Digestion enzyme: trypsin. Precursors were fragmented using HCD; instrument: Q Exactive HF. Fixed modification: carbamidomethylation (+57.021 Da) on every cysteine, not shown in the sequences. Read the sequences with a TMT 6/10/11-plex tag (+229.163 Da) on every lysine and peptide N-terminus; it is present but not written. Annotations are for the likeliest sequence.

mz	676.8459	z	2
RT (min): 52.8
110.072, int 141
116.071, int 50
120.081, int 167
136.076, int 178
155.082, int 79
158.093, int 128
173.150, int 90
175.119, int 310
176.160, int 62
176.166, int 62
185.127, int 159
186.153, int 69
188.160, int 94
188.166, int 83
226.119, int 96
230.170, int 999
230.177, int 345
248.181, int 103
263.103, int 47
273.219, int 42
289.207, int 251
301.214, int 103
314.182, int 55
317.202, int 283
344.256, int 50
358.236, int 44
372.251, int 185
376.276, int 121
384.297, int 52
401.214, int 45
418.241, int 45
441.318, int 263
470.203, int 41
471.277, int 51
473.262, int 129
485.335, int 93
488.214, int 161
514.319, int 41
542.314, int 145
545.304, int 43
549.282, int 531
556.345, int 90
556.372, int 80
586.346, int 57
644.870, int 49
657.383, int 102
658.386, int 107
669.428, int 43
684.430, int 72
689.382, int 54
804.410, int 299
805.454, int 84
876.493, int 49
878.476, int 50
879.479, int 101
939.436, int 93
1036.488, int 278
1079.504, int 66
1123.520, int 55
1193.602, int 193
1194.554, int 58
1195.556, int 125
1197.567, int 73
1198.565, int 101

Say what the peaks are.
y1	175.12
y4	418.24
y5	549.28
y9	939.44
y10	1036.49
b1	317.20
b3	471.28
b4	542.31
b5	689.38
b6	804.41
b9	1079.50
y1-17	158.09
y3-17	314.18
y4-17	401.21
a1	289.21
a4	514.32
int. PGA	226.12
int. PGAFD	488.21
imm F	120.08
tag ion	230.17

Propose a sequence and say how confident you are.
1. SPGAFDMSGVR (very strong)